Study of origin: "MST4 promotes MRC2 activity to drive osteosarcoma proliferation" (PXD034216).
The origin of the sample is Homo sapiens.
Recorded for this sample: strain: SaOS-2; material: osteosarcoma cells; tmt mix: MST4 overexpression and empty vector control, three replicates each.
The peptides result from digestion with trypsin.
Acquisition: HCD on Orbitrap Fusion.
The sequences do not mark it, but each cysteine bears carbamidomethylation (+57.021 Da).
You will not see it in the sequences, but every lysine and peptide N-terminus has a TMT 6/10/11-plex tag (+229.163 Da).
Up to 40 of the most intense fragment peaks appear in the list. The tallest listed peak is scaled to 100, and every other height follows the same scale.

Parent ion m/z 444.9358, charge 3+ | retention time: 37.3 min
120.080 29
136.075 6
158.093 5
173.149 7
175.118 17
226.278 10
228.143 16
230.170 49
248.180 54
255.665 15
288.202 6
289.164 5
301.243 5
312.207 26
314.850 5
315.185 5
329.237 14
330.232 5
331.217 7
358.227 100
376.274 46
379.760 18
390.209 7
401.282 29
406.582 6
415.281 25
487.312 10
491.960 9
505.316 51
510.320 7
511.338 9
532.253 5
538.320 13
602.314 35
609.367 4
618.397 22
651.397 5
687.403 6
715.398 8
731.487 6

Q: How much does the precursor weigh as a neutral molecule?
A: Using (m/z − 1.00728) × 3, the mass is 1331.786 Da.

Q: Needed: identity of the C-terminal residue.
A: Lysine [K].

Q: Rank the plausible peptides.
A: QPM[Oxidation]ILEK, firm, 99%

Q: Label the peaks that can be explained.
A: whole tag 230.17, a1 330.23, b1 358.23, y1 376.27, y2 505.32, b3 602.31, y3 618.40, b4-CH4SO 651.40, a4 687.40, b4 715.40, y4 731.49

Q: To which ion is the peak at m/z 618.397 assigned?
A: For m/z 618.397, the assignment is y3: the last 3 residues (LEK), charge 1+.

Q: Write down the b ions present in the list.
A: b1, b3 and b4.

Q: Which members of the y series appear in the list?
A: y1, y2, y3 and y4.

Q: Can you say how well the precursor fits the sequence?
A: A theoretical m/z of 444.9369 puts the error at -2.5 ppm.